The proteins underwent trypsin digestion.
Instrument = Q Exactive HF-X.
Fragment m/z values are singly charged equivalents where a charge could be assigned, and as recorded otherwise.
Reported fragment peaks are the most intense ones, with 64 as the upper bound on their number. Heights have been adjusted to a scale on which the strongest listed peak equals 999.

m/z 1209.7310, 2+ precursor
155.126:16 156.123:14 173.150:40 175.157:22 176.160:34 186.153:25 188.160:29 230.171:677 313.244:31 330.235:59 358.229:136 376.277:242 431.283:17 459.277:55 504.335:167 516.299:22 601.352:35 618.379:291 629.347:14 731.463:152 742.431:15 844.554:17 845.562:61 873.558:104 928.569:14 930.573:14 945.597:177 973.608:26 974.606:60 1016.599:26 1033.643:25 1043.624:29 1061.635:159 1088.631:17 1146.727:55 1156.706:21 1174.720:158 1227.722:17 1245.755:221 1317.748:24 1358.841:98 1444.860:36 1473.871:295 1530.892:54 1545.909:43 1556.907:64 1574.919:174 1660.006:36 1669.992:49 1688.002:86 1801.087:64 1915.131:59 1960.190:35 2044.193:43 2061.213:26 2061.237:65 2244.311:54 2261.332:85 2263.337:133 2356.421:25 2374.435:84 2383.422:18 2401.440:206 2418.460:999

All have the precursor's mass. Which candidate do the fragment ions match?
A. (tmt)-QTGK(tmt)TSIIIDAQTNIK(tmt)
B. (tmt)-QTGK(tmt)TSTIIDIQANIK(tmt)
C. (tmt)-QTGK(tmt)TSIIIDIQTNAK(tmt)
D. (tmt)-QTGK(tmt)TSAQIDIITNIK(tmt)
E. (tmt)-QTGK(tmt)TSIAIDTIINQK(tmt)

E fits best. b and y ions with a match: 12 for A, 11 for B, 12 for C, 11 for D and 24 for E.

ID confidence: 0.99
Annotated peaks: [(2418.46, "prec"), (230.17, "tag ion"), (1473.87, "b10"), (618.38, "y3"), (376.28, "y1"), (1245.76, "b8"), (945.60, "y6"), (1574.92, "b11"), (504.34, "y2"), (1061.64, "b6"), (1174.72, "b7"), (731.46, "y4"), (358.23, "b1"), (873.56, "b4"), (1358.84, "b9"), (1688.00, "b12"), (2061.24, "y15"), (1801.09, "b13"), (1556.91, "b11-18"), (845.56, "a4"), (974.61, "b5"), (330.24, "a1"), (1915.13, "b14"), (1146.73, "a7"), (459.28, "b2"), (1669.99, "b12-18"), (1545.91, "y12"), (2044.19, "y15-17"), (1660.01, "a12"), (1444.86, "y11"), (601.35, "y3-17"), (1960.19, "y14"), (1043.62, "b6-18"), (1033.64, "a6"), (516.30, "b3"), (1156.71, "b7-18"), (844.55, "y5"), (431.28, "a2"), (928.57, "y6-17")]